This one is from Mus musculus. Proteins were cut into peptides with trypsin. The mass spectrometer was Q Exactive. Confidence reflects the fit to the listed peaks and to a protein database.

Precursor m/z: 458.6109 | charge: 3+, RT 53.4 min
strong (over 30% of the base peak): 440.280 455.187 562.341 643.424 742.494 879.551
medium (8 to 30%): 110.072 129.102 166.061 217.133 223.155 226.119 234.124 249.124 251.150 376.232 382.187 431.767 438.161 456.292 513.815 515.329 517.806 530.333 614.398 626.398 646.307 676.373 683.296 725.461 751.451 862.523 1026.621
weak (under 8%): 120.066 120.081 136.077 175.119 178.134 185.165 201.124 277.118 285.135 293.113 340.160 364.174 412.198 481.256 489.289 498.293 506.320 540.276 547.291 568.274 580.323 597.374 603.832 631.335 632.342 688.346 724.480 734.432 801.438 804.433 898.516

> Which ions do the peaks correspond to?
- y5, 643.424
- y6, 742.494
- y7, 879.551
- y7²⁺, 440.280
- y8, 1026.621
- y8²⁺, 513.815
- y9²⁺, 562.341
- b2, 251.150
- y1-H2O, 129.102
- y5-NH3, 626.398
- y6-NH3, 725.461
- y7-NH3, 862.523
- y7-NH3²⁺, 431.767
- a2, 223.155
- internal FH, 285.135
- internal HPF, 382.187
- internal PFHV, 481.256
- internal HVIR, 506.320
- imm(H), 110.072
- imm(F), 120.081

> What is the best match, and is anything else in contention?
LHPFHVIRINK, probability 99%

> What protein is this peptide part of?
Large ribosomal subunit protein uL16-like (Rpl10l, P86048), residues 91 to 101 (not unique: other genes encoding it, 2).

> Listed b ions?
b2.

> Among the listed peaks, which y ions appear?
y5, y6, y7, y8 and y9.